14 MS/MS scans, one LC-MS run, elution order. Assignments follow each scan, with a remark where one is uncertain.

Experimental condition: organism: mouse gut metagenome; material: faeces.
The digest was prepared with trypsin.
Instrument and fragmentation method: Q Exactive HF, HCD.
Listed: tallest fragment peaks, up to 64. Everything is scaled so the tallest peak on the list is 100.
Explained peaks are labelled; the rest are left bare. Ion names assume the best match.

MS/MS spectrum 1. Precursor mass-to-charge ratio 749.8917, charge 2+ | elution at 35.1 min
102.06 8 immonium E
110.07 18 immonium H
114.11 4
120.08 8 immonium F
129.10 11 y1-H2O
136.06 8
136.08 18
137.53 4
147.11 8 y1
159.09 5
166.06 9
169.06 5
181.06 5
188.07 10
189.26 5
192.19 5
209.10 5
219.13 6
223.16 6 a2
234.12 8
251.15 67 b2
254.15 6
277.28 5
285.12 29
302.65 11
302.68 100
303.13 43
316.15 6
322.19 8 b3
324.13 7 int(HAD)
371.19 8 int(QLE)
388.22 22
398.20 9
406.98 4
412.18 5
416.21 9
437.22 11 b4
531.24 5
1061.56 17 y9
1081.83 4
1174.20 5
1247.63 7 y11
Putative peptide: LHADPAFQTQLEK as its M+1 isotope (prob. 0.70)
Precursor neutral mass: 1497.769 Da (M+1 peak)

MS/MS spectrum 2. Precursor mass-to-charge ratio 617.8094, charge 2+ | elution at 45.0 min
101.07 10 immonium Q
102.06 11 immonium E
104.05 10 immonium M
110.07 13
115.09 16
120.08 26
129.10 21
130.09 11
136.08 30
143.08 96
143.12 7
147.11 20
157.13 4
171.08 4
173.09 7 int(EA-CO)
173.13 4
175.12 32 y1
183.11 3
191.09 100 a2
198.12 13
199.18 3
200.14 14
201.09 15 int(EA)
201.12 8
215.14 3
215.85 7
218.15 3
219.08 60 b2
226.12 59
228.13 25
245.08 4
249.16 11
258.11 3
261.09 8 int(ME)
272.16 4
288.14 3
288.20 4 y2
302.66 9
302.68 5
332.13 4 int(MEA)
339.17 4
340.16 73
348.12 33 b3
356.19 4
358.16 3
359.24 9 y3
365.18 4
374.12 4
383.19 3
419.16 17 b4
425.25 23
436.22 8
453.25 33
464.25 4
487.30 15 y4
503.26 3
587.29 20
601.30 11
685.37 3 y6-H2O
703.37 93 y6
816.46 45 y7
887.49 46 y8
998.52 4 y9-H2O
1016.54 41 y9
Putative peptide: SMEAIN(+0.98)TQALR (prob. 0.98)
Modifications: deamidation on N6 | Elemental formula: C50H87N15O19S | Explained intensity: 48% | Cleavages seen: 8 of 10 | Precursor neutral mass: 1233.604 Da

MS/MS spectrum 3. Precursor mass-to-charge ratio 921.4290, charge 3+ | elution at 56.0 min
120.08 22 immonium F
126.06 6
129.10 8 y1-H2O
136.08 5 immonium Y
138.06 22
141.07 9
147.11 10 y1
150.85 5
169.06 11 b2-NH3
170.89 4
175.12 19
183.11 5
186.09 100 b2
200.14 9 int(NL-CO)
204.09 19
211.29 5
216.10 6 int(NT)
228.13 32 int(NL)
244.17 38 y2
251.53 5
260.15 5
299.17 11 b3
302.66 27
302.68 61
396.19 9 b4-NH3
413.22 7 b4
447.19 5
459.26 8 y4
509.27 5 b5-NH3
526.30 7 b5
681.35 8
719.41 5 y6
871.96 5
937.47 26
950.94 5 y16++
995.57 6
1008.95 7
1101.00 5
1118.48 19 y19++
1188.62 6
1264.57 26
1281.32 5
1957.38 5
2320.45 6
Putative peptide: ANLNLGYDYQHGENHSNDFINTPK as its M+1 isotope (prob. 0.90)
Modifications: none | Elemental formula: C120H173N35O41 | Explained intensity: 51% | Cleavages seen: 9 of 23 | Precursor neutral mass: 2761.265 Da (M+1 peak)

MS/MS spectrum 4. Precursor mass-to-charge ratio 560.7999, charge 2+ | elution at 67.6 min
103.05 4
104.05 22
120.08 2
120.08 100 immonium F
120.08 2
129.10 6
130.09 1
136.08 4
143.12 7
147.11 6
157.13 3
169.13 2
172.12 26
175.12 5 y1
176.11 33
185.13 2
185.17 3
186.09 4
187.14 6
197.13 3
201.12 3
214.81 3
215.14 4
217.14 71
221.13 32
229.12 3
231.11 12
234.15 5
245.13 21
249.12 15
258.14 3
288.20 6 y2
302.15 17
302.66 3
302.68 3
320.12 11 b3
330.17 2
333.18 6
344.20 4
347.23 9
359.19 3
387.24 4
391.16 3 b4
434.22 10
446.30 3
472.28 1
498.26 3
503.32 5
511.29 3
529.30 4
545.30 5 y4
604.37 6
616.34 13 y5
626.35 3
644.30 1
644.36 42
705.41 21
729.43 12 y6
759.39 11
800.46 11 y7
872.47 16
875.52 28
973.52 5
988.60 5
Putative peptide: DGFALAQEIR as its M+1 isotope (prob. 0.85)
Modifications: none | Elemental formula: C49H78N14O16 | Explained intensity: 24% | Cleavages seen: 6 of 9 | Precursor neutral mass: 1119.585 Da (M+1 peak)

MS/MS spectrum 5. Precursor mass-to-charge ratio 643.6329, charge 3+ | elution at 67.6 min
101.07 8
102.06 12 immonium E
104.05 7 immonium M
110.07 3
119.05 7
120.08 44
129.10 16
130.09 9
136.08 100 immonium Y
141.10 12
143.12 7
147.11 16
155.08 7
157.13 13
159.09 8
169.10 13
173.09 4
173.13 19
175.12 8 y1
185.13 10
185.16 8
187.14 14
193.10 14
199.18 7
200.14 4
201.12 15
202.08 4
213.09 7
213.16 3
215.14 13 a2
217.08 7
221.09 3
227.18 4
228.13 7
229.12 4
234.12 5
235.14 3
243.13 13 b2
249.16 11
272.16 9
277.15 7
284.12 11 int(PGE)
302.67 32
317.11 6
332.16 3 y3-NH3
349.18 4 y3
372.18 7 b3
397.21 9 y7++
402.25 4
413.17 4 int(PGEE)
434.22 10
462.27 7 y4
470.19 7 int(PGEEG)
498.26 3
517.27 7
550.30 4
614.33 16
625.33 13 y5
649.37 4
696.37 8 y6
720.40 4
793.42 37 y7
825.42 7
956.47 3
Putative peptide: LEEMPGEEGYPAYLSSR as its M+1 isotope (prob. 0.99)
Modifications: none | Elemental formula: C84H126N20O30S | Explained intensity: 38% | Cleavages seen: 8 of 16 | Precursor neutral mass: 1927.877 Da (M+1 peak)

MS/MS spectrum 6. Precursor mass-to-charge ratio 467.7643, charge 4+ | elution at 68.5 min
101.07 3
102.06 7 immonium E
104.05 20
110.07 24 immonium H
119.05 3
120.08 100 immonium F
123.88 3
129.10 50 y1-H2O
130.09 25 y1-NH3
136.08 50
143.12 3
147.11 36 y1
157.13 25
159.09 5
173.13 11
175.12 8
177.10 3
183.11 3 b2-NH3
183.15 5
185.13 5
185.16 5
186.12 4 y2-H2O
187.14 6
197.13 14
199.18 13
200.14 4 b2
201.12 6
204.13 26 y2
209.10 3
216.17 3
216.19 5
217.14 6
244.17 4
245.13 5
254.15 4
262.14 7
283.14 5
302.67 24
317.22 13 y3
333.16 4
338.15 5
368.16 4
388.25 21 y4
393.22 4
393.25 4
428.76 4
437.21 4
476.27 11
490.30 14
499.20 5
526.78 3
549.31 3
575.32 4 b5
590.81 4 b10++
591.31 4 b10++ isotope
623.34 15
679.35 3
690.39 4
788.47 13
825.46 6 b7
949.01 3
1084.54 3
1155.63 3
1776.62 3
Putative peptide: KAEVFLHPEEVSLAIGK as its M+1 isotope (prob. 0.99)
Modifications: none | Elemental formula: C86H139N21O25 | Explained intensity: 47% | Cleavages seen: 8 of 16 | Precursor neutral mass: 1867.028 Da (M+1 peak)

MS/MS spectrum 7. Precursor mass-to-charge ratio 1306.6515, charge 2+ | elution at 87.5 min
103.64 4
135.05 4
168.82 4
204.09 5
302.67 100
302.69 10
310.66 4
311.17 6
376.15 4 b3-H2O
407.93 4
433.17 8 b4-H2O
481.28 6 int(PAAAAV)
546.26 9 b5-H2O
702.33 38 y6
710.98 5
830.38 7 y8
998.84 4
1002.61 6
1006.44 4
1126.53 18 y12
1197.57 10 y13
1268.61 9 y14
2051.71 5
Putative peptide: ETYGIEPAAAAVAVAAGPAAGAPAEEEK as its M+1 isotope (prob. 0.60)
Precursor neutral mass: 2611.288 Da (M+1 peak)

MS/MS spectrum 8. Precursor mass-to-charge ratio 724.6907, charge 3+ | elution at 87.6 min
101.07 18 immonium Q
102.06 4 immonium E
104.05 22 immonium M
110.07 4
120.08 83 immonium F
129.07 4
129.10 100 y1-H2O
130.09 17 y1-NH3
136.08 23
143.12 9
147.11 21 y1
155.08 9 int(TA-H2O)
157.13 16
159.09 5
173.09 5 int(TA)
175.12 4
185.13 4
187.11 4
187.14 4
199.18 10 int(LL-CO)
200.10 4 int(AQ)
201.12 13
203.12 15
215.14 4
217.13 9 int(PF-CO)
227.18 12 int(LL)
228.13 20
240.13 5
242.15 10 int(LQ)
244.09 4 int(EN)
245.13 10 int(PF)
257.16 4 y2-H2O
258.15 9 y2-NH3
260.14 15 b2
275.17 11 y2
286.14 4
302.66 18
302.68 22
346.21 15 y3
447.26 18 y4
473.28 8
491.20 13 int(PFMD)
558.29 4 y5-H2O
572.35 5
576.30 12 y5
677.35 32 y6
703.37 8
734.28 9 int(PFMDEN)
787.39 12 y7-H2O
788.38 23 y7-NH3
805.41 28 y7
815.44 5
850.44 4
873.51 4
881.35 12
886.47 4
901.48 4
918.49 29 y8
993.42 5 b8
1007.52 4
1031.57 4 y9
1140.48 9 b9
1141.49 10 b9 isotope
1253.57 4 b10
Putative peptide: MKPFMDENFLLQTETAQK as its M+1 isotope (prob. 0.99)
Modifications: none | Elemental formula: C96H151N23O30S2 | Explained intensity: 72% | Cleavages seen: 11 of 17 | Precursor neutral mass: 2171.050 Da (M+1 peak)

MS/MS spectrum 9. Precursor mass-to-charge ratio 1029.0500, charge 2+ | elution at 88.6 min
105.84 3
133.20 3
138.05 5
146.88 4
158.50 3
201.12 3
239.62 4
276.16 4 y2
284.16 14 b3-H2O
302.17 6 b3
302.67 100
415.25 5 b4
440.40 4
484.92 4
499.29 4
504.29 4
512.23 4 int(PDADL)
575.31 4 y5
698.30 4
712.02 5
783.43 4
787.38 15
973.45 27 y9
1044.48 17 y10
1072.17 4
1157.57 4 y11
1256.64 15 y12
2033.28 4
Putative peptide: STIIAGSGIVIAPDADLADEK as its M+1 isotope (prob. 0.90)
Modifications: none | Elemental formula: C89H150N22O33 | Explained intensity: 36% | Cleavages seen: 8 of 20 | Precursor neutral mass: 2056.085 Da (M+1 peak)

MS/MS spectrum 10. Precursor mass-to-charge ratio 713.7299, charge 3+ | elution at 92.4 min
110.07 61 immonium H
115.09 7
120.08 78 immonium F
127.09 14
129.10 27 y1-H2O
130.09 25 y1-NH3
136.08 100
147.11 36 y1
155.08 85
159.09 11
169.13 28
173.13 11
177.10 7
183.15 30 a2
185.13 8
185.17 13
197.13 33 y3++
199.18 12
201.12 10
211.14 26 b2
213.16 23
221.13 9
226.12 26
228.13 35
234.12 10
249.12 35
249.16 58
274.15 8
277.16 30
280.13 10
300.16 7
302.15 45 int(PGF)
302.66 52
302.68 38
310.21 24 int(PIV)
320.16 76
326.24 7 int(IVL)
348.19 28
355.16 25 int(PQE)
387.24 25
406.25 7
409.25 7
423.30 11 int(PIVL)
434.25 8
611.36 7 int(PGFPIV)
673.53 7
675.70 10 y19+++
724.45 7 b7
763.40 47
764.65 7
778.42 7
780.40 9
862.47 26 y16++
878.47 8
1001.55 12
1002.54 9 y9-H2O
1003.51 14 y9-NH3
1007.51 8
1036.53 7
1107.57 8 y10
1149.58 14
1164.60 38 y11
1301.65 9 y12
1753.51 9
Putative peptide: LPGFPIVLHGSSSVPQEFVK as its M+1 isotope (prob. 0.90)
Modifications: none | Elemental formula: C101H156N24O27 | Explained intensity: 37% | Cleavages seen: 9 of 19 | Precursor neutral mass: 2138.168 Da (M+1 peak)

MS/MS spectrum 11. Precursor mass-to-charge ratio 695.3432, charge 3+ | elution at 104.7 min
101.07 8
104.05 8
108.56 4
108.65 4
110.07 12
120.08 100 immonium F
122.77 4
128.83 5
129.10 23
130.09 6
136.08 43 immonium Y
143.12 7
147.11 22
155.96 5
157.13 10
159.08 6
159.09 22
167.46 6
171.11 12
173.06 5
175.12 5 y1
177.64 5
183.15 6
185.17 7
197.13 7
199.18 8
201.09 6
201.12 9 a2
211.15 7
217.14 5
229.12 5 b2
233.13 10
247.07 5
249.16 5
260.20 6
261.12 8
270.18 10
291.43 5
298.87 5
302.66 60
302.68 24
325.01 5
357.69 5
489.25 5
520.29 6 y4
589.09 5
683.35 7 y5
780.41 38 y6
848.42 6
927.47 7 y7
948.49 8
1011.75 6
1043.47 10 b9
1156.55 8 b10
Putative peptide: DIDEREDVALFPYFTPR as its M+1 isotope (prob. 0.90)
Modifications: none | Elemental formula: C95H139N23O30 | Explained intensity: 37% | Cleavages seen: 7 of 16 | Precursor neutral mass: 2083.008 Da (M+1 peak)

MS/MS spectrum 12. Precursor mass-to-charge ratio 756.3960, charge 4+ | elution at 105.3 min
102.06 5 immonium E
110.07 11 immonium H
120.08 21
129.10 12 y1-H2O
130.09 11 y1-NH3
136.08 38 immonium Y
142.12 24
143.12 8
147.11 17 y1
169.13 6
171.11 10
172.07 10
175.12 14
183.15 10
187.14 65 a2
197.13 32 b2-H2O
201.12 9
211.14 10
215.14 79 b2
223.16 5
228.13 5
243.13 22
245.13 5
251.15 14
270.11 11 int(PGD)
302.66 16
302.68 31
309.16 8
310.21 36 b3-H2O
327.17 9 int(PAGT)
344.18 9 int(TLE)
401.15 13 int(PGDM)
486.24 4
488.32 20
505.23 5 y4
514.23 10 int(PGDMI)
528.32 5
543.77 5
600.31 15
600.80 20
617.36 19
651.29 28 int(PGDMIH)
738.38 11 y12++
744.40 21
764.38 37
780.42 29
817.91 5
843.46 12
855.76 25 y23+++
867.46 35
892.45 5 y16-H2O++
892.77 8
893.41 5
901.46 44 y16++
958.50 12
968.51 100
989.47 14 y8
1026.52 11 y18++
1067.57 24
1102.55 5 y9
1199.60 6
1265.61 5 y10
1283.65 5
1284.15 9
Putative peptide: ITLEPGDMIHIPAGTPLYIVNRDENDK as its M+1 isotope (prob. 0.90)
Modifications: none | Elemental formula: C133H213N35O43S | Explained intensity: 45% | Cleavages seen: 10 of 26 | Precursor neutral mass: 3021.555 Da (M+1 peak)

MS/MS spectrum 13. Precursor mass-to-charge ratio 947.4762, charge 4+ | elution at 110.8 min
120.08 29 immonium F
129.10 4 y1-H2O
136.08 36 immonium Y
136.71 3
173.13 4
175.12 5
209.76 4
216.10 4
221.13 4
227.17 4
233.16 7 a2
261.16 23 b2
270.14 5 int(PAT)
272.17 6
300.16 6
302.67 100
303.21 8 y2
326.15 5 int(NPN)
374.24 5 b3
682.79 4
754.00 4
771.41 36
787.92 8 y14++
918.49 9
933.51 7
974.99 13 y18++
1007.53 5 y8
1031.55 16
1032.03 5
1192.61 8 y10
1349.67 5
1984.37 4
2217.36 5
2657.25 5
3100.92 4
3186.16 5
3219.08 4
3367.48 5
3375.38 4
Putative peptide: FLLYTNENPNNYQIISATDPATINASNFQLDRK as its M+1 isotope (prob. 0.35); else FLLYTNENPN(+0.98)NYQIISATDPATINASNFQLDRK (prob. 0.15); else FLLYTN(+0.98)ENPNNYQIISATDPATINASNFQLDRK (prob. 0.10); else FLLYTNENPNN(+0.98)YQIISATDPATINASNFQLDRK (prob. 0.10)
Precursor neutral mass: 3785.876 Da (M+1 peak)

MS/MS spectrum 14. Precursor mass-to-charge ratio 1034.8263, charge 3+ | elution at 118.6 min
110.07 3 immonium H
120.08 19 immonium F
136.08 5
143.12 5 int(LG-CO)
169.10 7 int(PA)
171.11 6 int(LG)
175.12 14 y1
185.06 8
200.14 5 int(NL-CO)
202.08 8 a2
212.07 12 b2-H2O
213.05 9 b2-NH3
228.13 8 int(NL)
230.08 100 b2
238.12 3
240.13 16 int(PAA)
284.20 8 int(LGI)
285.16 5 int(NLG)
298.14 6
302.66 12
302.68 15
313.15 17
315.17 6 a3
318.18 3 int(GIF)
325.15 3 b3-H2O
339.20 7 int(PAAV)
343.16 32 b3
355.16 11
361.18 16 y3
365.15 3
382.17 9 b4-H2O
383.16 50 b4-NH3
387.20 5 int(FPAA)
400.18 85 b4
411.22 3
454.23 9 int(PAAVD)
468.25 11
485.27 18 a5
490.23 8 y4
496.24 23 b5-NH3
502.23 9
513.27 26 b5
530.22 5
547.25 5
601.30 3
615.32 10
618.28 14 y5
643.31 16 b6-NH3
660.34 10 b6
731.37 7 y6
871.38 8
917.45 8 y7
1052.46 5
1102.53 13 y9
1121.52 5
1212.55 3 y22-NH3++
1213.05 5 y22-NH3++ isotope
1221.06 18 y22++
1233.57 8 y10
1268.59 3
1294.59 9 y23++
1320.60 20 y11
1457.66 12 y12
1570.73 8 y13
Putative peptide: DNLGIFPAAVDNSTDLHSMGQWIQEGER as its M+2 isotope (prob. 0.99)
Modifications: none | Elemental formula: C133H202N38O46S | Explained intensity: 82% | Cleavages seen: 16 of 27 | Precursor neutral mass: 3101.457 Da (M+2 peak)